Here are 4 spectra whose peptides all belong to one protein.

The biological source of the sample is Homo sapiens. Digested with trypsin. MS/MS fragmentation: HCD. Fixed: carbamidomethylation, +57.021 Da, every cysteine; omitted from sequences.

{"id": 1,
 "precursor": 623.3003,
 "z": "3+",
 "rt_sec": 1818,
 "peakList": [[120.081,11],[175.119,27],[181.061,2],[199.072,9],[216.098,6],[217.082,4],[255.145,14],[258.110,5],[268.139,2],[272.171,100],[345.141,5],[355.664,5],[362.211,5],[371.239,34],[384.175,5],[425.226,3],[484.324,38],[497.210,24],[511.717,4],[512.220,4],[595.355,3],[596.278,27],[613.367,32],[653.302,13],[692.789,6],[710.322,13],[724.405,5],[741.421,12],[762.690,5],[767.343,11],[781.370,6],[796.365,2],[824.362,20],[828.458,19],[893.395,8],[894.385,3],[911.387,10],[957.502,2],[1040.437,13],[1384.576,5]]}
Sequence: [Gln->pyro-Glu]-QRNDVGGGGSESQELVPR
Assignment confidence: secure
Fragment annotation: [(175.119, "y1"), (199.072, "int SE-H2O"), (216.098, "int SQ"), (217.082, "int SE"), (255.145, "y2-NH3"), (258.110, "int QE"), (268.139, "b2"), (272.171, "y2"), (345.141, "int ESQ"), (355.664, "b7^2"), (362.211, "y6-H2O^2"), (371.239, "y3"), (384.175, "b8^2"), (484.324, "y4"), (497.210, "b4"), (511.717, "b11-H2O^2"), (512.220, "b11-H2O^2+i"), (595.355, "y5-H2O"), (596.278, "b5"), (613.367, "y5"), (653.302, "b6"), (692.789, "b14^2"), (710.322, "b7"), (724.405, "y6-NH3"), (741.421, "y6"), (767.343, "b8"), (796.365, "a9"), (824.362, "b9"), (828.458, "y7"), (957.502, "y8"), (1040.437, "b11"), (1384.576, "b14")]

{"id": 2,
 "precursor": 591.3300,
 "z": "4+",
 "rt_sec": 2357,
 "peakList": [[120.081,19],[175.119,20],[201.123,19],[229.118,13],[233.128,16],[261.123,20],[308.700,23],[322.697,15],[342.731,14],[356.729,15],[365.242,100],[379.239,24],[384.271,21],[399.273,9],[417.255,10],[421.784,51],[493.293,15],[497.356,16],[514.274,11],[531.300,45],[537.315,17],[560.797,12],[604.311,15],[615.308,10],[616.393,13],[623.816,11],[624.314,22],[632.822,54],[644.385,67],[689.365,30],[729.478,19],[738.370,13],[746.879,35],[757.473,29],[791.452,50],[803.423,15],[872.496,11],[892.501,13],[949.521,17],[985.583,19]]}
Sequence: RVKPYIIDLGSGNGTFLNNKR
Assignment confidence: secure
Fragment annotation: [(120.081, "b2-NH3^2"), (175.119, "y1"), (201.123, "int ID-CO"), (229.118, "int ID"), (233.128, "int PY-CO"), (261.123, "int PY"), (322.697, "b5^2"), (379.239, "b6^2"), (384.271, "b3"), (417.255, "y3"), (493.293, "b8^2"), (514.274, "y4-NH3"), (531.300, "y4"), (560.797, "y10^2"), (604.311, "y11^2"), (616.393, "a5"), (623.816, "y12-H2O^2"), (624.314, "y12-NH3^2"), (632.822, "y12^2"), (644.385, "b5"), (689.365, "y13^2"), (729.478, "a6"), (738.370, "y14-NH3^2"), (746.879, "y14^2"), (757.473, "b6"), (791.452, "y6"), (803.423, "y15^2"), (892.501, "y7"), (949.521, "y8"), (985.583, "b8")]

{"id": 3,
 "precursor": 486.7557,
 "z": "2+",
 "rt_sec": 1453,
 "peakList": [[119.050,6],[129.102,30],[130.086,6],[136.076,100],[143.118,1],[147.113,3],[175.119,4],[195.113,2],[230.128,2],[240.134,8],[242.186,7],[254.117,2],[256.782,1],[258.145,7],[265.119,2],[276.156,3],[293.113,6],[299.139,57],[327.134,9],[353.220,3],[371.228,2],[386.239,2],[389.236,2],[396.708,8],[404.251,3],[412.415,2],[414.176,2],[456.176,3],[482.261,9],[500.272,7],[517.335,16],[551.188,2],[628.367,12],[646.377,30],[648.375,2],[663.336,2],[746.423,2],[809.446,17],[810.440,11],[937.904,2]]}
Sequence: YYELKEK
Assignment confidence: secure
Fragment annotation: [(129.102, "y1-H2O"), (130.086, "y1-NH3"), (136.076, "Y immonium"), (147.113, "y1"), (242.186, "int LK"), (258.145, "y2-H2O"), (265.119, "int YE-CO"), (276.156, "y2"), (293.113, "int YE"), (299.139, "a2"), (327.134, "b2"), (353.220, "int ELK-H2O"), (371.228, "int ELK"), (386.239, "y3-H2O"), (396.708, "y6-NH3^2"), (404.251, "y3"), (456.176, "b3"), (500.272, "int ELKE"), (517.335, "y4"), (628.367, "y5-H2O"), (646.377, "y5"), (809.446, "y6")]

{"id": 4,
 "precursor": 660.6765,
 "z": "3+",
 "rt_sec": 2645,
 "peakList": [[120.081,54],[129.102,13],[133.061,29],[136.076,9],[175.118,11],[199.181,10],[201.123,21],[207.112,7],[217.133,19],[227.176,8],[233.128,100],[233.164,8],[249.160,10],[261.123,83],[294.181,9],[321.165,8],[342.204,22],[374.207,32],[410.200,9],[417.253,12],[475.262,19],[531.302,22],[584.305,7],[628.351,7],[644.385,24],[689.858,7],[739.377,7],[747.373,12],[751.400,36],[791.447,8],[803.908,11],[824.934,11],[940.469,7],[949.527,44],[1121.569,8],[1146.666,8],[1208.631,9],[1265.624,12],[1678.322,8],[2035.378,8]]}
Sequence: PYIIDLGSGN[Deamidated]GTFLNNKR
Assignment confidence: secure
Fragment annotation: [(120.081, "F immonium"), (136.076, "Y immonium"), (175.118, "y1"), (199.181, "int II-CO"), (227.176, "int II"), (233.128, "a2"), (261.123, "b2"), (342.204, "int IID"), (374.207, "b3"), (417.253, "y3"), (475.262, "y8^2"), (531.302, "y4"), (584.305, "b5-H2O"), (644.385, "y5"), (689.858, "y13^2"), (747.373, "y14^2"), (791.447, "y6"), (803.908, "y15^2"), (949.527, "y8"), (1121.569, "y10"), (1265.624, "y12")]

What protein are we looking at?
Smad nuclear-interacting protein 1 (SNIP1, Q8TAD8).

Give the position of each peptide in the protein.
QRNDVGGGGSESQELVPR (191-208), RVKPYIIDLGSGNGTFLNNKR (323-343), PYIIDLGSGNGTFLNNKR (326-343), YYELKEK (349-355).

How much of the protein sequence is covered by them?
A total of 46 of 396 residues (12%).